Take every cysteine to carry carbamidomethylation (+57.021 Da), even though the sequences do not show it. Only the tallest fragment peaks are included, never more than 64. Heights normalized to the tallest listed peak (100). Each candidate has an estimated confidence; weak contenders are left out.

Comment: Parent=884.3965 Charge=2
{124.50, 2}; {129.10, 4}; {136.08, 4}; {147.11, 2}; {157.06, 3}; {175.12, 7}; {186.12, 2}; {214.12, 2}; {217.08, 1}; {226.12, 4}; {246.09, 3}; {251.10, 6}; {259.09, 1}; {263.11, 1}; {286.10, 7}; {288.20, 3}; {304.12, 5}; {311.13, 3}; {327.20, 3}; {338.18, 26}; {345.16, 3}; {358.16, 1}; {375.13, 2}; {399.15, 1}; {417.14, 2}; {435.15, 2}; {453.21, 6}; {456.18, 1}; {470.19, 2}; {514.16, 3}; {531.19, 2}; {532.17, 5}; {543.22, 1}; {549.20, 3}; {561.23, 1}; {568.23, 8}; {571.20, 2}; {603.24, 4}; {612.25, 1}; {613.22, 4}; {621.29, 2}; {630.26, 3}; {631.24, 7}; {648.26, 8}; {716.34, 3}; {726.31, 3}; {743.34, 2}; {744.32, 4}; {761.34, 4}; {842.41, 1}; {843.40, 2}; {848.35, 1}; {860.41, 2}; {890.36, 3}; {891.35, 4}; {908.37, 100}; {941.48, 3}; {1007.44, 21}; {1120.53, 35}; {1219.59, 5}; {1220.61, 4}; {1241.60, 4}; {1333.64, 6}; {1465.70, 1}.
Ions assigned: 136.08: imm Y, 157.06: b2-H2O, 175.12: y1, 186.12: NV-CO internal, 214.12: NV internal, 217.08: SE internal, 226.12: PQ internal, 246.09: MN internal, 286.10: b3-H2O, 304.12: b3, 327.20: NVL internal, 338.18: y2, 345.16: MNV internal, 375.13: EMN internal, 417.14: b4-H2O, 435.15: b4, 453.21: y3, 531.19: b5-H2O, 532.17: b5-NH3, 549.20: b5, 568.23: y4, 571.20: PQDDD internal, 630.26: b6-H2O, 631.24: b6-NH3, 648.26: b6, 743.34: b7-H2O, 744.32: b7-NH3, 842.41: b8-H2O, 860.41: b8, 890.36: y7-H2O, 891.35: y7-NH3, 908.37: y7, 1007.44: y8, 1120.53: y9, 1219.59: y10, 1333.64: y11
Sequences that fit:
1. SSEMNVLVPQDDDYR (confidence 99%)
Modified residues: none
Molecular formula: C73H114N20O29S
Theoretical neutral mass: 1766.7781 Da
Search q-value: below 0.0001
From protein: Adenylyl cyclase-associated protein 2 (Cap2, Q9CYT6)
Location: 436-450
Organism: Mus musculus
Measured neutral mass: 1766.778 Da
Stretches of unproven order: S1-E3, P9-D11

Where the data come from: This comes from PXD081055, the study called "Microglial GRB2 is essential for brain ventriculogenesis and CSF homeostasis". Source species: Mus musculus. Sample details: material: whole brain; genotype: wild type (Grb2 fl/fl control). For digestion, trypsin was used. Mass spectrometer: Q Exactive Plus. Fragmentation method: HCD.